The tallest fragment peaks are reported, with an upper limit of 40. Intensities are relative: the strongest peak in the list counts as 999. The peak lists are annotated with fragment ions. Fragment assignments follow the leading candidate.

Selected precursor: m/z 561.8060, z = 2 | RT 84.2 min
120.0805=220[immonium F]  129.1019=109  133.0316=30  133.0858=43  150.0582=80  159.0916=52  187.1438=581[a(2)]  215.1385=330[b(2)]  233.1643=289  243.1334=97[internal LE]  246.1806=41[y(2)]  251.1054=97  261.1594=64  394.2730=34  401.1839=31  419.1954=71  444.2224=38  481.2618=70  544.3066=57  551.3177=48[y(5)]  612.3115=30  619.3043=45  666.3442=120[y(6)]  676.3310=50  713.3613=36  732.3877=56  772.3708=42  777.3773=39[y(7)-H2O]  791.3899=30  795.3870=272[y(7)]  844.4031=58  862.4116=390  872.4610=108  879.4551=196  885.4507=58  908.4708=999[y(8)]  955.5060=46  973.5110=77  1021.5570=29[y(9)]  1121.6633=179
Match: TLLEDGTFKV (very high)
Formula: C51H83N11O17
Backbone bonds with an ion: 6 of 9
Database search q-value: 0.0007
Protein match: NmrA-like family domain-containing protein 1 (NMRAL1, Q9HBL8)
Protein's organism: Homo sapiens
Observed mass: 1121.597 Da
Further peaks fit a co-eluting peptide: FLWKEPATM, 2+, precursor 561.79. Ions: y(1) = 150.0582 | y(2) = 251.1054 | b(2) = 261.1594 | y(4) = 419.1954 | y(6) = 676.3310 | y(7) = 862.4116 | b(7) = 872.4610 | b(8) = 973.5110

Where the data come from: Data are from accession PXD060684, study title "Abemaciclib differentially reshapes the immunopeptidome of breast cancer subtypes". The sample analysed here came from Homo sapiens. The sample: strain: CAMA-1; material: cell line; health: breast adenocarcinoma (HR+); treatment: abemaciclib. Digestion: none; peptides measured without protease treatment. What were the spectra measured on? LTQ FT.